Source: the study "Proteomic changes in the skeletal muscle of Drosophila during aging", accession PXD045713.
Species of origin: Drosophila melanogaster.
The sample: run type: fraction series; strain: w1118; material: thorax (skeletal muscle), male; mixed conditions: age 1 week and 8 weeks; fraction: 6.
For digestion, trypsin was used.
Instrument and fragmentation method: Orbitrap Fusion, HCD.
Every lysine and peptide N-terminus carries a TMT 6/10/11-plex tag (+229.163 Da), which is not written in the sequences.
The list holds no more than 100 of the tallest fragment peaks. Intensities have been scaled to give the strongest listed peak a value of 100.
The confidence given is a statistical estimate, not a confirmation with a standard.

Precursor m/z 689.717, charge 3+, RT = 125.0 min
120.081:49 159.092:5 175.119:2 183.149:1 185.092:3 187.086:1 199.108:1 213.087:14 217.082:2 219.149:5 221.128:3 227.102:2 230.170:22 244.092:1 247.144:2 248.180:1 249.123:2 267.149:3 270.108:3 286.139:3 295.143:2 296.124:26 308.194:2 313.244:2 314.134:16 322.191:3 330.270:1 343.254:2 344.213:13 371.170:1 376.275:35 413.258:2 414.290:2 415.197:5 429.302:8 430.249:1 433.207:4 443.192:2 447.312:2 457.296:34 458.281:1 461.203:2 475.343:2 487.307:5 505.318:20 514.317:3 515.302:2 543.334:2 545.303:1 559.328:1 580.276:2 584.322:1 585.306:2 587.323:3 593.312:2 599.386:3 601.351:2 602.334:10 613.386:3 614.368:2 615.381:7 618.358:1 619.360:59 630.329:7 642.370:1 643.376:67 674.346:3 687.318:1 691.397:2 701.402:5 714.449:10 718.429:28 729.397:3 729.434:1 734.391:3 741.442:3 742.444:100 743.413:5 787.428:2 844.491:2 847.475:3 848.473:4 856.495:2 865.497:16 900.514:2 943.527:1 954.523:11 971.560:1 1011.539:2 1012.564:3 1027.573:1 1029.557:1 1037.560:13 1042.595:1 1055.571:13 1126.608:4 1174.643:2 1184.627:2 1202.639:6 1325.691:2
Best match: NIWVPDTFFVNEK
Reliability: 0.99
Next best: n/a
Modifications: only the fixed ones; Formula: C93[13C]8H149N19[15N]2O25; Theoretical neutral mass: 2066.1243 Da; Share of listed intensity explained: 83%; Bonds covered: 11 of 12; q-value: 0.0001; Residues the ladder does not order: P5-D6
Assigned peaks: imm. F 120.08; imm. W 159.09; int(PD-CO) 185.09; int(PD) 213.09; int(DT) 217.08; int(FV-CO) 219.15; int(TF-CO) 221.13; whole tag 230.17; int(NE) 244.09; int(FV) 247.14; int(TF) 249.12; int(FF-CO) 267.15; int(FF) 295.14; int(PDT-H2O) 296.12; int(PDT) 314.13; b1 344.21; y1 376.28; a2 429.30; b2 457.30; int(PDTF) 461.20; y2-H2O 487.31; y2 505.32; y3-H2O 601.35; y3-NH3 602.33; a3 615.38; y3 619.36; b3 643.38; y4-NH3 701.40; a4 714.45; y4 718.43; b4 742.44; y5-NH3 848.47; y5 865.50; b6 954.52; y6 1012.56; a7 1027.57; b7-H2O 1037.56; b7 1055.57; a8 1174.64; b8-H2O 1184.63; b8 1202.64; y9 1325.69